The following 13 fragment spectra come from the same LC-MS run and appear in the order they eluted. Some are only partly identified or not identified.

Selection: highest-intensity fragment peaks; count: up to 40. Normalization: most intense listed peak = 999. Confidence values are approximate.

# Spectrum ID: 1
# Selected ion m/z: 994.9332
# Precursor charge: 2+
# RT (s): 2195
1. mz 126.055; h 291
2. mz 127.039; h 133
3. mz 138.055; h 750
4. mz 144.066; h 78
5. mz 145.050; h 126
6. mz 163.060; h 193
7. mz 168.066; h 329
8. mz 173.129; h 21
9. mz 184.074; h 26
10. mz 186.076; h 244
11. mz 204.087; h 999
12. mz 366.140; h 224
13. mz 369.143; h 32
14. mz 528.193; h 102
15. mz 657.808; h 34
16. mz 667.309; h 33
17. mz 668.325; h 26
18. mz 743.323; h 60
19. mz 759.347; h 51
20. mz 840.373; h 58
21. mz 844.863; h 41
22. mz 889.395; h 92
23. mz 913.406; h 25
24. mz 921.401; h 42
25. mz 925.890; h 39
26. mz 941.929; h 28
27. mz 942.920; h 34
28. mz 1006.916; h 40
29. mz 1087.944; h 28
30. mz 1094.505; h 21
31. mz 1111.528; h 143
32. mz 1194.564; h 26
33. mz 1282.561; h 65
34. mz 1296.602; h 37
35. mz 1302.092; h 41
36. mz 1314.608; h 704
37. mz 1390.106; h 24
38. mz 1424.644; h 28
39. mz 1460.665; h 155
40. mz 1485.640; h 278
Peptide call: no peptide assigned

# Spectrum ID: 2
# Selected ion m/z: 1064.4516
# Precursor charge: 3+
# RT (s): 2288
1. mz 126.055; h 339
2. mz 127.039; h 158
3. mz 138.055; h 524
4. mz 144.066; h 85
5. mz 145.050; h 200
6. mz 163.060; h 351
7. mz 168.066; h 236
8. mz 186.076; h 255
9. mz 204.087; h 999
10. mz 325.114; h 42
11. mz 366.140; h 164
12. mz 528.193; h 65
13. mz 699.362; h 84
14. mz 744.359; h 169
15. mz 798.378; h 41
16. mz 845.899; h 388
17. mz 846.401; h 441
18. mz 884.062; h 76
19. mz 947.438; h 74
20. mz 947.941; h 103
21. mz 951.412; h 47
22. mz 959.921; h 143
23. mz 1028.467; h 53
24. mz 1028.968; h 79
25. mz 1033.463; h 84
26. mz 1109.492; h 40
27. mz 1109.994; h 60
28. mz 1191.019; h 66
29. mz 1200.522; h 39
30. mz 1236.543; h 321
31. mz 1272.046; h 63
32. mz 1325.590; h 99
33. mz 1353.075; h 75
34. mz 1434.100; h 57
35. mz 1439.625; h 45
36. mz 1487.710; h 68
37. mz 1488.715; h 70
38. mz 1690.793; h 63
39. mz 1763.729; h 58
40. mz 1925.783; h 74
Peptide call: no peptide assigned

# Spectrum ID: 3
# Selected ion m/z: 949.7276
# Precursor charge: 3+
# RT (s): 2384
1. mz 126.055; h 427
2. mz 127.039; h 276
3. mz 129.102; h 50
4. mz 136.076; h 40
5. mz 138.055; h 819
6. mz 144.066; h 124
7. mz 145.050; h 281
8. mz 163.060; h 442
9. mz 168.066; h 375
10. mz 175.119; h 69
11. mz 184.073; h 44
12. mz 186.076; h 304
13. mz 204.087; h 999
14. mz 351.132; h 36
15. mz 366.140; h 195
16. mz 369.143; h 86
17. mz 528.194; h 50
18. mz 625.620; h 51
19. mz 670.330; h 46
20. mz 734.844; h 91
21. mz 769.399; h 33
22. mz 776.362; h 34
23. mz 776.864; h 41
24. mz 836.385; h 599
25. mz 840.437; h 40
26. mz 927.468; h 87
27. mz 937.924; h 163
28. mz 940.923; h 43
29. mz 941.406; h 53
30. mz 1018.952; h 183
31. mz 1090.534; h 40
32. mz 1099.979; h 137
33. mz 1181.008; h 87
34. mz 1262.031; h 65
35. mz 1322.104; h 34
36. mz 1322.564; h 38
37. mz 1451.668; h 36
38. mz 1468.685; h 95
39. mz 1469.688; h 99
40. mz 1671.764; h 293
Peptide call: YTN(HexNAc2Hex6)YSAVQETHR (90%)
Residues the ladder does not order: Y1-N3, Q8-H11
Annotated peaks:
y1 175.119
y5 670.330
y6 769.399
y7 840.437
y8 927.468
y9 1090.534
HexNAc fragment 138.055
HexNAc fragment 144.066
HexNAc-2H2O 168.066
HexNAc-H2O 186.076
HexNAc 204.087
HexHexNAc 366.140
Hex2HexNAc 528.194
Y2^3 625.620
Y0^2 734.844
Y1^2 836.385
Y2^2 937.924
Y3^2 1018.952
Y4^2 1099.979
Y5^2 1181.008
Y0 1468.685
Y1 1671.764
Y immonium 136.076
Y0 isotope 1469.688

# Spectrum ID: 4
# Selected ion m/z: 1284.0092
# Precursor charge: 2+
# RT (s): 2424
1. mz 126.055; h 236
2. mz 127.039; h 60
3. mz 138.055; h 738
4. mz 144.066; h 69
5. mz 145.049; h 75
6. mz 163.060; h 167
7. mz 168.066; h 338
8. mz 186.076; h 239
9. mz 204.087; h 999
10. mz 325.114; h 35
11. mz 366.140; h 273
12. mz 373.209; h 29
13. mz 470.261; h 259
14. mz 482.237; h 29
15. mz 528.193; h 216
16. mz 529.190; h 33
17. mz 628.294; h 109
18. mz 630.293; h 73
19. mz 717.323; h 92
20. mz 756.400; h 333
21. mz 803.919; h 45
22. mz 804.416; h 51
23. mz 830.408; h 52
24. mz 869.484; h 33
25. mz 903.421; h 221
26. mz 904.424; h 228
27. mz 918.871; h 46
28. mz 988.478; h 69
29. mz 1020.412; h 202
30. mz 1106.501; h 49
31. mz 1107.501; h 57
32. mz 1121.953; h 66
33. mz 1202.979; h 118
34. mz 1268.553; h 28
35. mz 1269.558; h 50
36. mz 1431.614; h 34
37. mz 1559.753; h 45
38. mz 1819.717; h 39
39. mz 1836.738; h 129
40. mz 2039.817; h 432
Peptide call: SDEENC(cam)N(HexNAc2Hex2)GTLSC(cam)PPEK (90%)
Residues the ladder does not order: S1-N7, G8-T9, P14-K16
Annotated peaks:
y3 373.209
y4 470.261
y5 630.293
y6 717.323
y7 830.408
y9 988.478
HexNAc fragment 138.055
HexNAc fragment 144.066
HexNAc-2H2O 168.066
HexNAc-H2O 186.076
HexNAc 204.087
HexHexNAc 366.140
Hex2HexNAc 528.193
Y0^2 918.871
Y1^2 1020.412
Y2^2 1121.953
Y3^2 1202.979
Y0 1836.738
Y1 2039.817

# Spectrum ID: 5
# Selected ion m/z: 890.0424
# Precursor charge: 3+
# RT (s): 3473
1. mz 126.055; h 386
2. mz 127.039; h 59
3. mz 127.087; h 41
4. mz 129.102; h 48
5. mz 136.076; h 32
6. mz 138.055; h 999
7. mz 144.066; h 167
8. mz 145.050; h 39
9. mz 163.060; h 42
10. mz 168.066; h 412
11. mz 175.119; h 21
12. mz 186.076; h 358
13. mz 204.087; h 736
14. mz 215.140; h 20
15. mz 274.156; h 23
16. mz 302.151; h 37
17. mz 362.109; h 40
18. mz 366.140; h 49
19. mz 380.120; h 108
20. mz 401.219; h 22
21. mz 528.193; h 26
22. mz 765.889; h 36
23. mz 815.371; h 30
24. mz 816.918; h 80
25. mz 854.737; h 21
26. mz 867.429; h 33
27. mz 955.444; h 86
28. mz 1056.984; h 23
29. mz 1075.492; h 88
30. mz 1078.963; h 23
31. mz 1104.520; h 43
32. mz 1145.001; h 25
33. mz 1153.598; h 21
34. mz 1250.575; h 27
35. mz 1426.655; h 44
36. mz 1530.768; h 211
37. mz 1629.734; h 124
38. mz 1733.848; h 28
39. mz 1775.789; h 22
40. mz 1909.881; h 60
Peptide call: unknown

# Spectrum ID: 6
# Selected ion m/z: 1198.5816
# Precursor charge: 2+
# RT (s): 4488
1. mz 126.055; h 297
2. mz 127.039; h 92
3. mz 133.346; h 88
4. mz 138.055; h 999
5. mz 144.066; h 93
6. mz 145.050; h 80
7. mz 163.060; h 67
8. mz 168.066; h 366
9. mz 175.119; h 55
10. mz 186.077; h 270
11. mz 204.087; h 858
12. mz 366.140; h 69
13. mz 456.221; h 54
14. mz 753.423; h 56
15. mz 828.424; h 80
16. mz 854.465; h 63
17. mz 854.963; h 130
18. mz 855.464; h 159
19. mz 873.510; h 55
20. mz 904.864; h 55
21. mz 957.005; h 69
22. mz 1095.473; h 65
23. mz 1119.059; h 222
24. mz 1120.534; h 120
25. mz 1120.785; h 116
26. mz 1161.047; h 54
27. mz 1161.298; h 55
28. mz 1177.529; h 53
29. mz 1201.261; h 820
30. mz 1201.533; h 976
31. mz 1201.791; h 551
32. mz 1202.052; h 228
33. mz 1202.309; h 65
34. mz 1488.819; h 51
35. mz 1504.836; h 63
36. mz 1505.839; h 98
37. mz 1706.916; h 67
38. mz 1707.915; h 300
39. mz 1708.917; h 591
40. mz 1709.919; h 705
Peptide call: none found

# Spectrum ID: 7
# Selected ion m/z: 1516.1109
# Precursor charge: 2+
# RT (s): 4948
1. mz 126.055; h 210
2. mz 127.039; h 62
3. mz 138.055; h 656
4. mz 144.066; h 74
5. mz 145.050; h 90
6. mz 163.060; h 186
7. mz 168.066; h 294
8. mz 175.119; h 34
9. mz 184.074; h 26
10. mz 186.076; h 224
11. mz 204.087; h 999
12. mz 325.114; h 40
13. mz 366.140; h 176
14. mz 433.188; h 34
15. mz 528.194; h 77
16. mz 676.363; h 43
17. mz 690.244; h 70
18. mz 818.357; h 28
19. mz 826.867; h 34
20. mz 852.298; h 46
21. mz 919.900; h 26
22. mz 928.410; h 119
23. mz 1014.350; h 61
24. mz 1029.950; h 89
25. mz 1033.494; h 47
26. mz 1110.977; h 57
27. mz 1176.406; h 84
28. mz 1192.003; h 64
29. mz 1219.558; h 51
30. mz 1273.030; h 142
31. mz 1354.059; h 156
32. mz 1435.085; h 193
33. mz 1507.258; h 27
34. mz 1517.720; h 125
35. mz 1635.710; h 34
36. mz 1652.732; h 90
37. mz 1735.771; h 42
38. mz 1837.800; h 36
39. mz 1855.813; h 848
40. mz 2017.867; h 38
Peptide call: no reliable match

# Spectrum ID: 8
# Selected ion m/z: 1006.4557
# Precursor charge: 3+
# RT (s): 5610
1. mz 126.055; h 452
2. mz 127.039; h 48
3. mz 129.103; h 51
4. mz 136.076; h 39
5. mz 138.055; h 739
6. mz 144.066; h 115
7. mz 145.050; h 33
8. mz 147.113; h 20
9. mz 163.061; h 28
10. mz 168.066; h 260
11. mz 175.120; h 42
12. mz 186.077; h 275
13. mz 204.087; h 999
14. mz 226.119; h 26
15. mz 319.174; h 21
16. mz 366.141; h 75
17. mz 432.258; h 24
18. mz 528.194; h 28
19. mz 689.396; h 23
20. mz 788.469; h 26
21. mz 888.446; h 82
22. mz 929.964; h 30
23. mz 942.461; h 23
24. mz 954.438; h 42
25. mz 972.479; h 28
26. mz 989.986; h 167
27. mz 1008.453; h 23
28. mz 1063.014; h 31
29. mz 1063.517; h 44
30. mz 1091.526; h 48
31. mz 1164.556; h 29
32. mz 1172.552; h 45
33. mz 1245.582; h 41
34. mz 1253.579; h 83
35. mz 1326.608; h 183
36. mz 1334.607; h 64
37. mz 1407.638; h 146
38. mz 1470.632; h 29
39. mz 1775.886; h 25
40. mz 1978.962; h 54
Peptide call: KDELDN(HexNAc3Hex3Fuc1)GTDVSAVLGSR (90%)
Residues the ladder does not order: K1-D9, S11-V13, G15-S16
Annotated peaks:
y1 175.120
y3 319.174
y4 432.258
y7 689.396
y8 788.469
b2-H2O 226.119
HexNAc fragment 138.055
HexNAc fragment 144.066
HexNAc-2H2O 168.066
HexNAc-H2O 186.077
HexNAc 204.087
HexHexNAc 366.141
Hex2HexNAc 528.194
Y0^2 888.446
Y1^2 989.986
Y1+Fuc^2 1063.014
Y2^2 1091.526
Y2+Fuc^2 1164.556
Y3^2 1172.552
Y4^2 1253.579
Y5^2 1334.607
Y0 1775.886
Y1 1978.962
Y1+Fuc^2 isotope 1063.517

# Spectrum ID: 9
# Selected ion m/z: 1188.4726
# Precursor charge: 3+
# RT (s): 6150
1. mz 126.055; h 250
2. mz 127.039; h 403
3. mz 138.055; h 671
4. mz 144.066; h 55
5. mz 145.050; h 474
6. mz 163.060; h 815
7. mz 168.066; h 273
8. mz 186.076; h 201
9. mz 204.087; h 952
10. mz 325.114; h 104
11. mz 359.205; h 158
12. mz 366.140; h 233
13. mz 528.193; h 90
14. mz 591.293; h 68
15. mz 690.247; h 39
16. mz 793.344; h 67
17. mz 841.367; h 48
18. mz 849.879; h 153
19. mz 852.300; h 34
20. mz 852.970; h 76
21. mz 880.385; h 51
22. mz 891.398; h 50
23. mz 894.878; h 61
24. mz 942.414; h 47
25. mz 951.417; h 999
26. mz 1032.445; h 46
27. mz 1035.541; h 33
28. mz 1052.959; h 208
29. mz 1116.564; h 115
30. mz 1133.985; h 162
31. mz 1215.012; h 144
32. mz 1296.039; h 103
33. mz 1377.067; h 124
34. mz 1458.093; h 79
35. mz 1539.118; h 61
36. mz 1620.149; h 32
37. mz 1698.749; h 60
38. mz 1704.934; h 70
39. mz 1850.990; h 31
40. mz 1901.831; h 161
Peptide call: IPTDMFN(HexNAc2Hex9)SSDTMPSR (90%)
Residues the ladder does not order: I1-N7, S9-D10, T11-M12, P13-R15
Annotated peaks:
y3 359.205
y5 591.293
y7 793.344
y8 880.385
HexNAc fragment 138.055
HexNAc fragment 144.066
HexNAc-2H2O 168.066
HexNAc-H2O 186.076
HexNAc 204.087
HexHexNAc 366.140
Hex2HexNAc 528.193
Y0^2 849.879
Y1^2 951.417
Y2^2 1052.959
Y3^2 1133.985
Y4^2 1215.012
Y5^2 1296.039
Y0 1698.749
Y1 1901.831

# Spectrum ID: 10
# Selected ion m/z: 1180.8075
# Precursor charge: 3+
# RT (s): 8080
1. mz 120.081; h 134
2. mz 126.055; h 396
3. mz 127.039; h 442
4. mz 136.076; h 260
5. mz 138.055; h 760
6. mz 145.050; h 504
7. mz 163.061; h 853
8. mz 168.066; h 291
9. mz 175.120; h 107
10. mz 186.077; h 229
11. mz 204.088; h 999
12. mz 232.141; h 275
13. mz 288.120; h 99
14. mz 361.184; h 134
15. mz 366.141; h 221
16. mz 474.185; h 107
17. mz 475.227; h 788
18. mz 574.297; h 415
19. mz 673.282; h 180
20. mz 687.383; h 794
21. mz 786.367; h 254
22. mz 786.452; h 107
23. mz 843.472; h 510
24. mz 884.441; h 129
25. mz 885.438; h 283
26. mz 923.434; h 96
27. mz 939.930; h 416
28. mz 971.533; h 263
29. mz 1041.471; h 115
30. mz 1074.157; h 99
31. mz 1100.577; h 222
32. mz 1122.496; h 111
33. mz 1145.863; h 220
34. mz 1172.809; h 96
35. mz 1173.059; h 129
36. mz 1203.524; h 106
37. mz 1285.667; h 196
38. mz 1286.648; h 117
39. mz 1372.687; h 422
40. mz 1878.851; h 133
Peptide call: no peptide assigned

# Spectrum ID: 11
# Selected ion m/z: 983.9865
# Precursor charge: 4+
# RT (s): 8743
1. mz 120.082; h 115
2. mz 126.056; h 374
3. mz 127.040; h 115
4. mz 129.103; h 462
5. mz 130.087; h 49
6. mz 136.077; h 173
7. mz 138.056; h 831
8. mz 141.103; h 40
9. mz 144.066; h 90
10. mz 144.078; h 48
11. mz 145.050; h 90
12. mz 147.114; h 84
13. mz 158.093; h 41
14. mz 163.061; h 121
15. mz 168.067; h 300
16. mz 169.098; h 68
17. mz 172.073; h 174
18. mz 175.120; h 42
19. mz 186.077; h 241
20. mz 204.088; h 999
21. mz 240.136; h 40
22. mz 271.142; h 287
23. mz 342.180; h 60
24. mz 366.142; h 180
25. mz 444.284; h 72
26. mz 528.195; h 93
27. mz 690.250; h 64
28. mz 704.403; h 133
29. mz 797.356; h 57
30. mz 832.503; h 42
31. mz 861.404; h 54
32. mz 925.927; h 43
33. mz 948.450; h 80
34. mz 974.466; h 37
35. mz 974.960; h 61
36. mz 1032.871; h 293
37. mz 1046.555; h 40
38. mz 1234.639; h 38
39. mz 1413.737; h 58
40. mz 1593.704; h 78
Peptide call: not identified

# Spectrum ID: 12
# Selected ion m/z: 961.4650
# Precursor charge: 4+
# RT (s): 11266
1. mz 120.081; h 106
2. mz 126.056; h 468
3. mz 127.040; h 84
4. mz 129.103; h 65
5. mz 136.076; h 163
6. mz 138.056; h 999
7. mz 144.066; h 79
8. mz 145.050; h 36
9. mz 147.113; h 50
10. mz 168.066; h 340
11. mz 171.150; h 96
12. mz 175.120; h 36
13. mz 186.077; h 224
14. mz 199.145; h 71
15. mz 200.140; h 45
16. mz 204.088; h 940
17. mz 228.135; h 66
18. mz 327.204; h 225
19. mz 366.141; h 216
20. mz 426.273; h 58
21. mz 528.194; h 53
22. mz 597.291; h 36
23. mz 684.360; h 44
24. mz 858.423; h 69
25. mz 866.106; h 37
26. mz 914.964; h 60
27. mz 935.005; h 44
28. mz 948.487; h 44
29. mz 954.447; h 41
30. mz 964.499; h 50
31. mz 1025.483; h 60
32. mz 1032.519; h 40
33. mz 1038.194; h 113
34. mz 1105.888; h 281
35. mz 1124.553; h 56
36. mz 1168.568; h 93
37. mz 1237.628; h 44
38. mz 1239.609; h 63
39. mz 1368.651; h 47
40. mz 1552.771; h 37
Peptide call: VVQVTN(HexNAc2Hex2)DTEQAVIYALEAGYTHIDTAYK (90%)
Residues the ladder does not order: T5-A11, A15-L16, G19-Y20, T21-I23, D24-Y27
Annotated peaks:
y1 147.113
y5 597.291
y8 948.487
y10 1168.568
y11 1239.609
y12 1368.651
y14 1552.771
y15^2 858.423
y16^2 914.964
y17^2 964.499
b2 199.145
b3 327.204
b4 426.273
y1-H2O 129.103
a2 171.150
HexNAc fragment 138.056
HexNAc fragment 144.066
HexNAc-2H2O 168.066
HexNAc-H2O 186.077
HexNAc 204.088
HexHexNAc 366.141
Hex2HexNAc 528.194
Y0^3 1038.194
Y1^3 1105.888
internal-VQ-CO 200.140
internal-VQ 228.135
Y immonium 136.076

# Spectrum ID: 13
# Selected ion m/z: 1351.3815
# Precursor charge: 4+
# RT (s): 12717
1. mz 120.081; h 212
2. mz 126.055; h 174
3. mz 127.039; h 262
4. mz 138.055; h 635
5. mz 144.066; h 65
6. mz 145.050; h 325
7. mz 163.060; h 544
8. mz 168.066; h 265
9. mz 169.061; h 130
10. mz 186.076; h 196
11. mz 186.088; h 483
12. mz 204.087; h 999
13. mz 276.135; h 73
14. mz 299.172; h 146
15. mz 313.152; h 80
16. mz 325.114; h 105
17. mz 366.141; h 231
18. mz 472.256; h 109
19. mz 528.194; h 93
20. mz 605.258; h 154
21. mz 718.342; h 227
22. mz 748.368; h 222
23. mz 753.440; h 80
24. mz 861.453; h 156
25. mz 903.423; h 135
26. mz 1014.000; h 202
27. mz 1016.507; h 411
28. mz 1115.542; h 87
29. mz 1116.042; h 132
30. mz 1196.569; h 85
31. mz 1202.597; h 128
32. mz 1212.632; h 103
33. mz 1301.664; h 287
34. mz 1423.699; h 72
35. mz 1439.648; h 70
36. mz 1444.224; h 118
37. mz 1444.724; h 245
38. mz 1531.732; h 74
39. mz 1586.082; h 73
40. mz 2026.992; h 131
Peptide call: none found

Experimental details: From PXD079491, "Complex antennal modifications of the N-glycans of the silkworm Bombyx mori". Organism of origin: Bombyx mori. Conditions of this sample: extract: HILIC glycopeptide enrichment, trypsin in-solution digest. enzyme=trypsin. Setup: Q Exactive HF, HCD.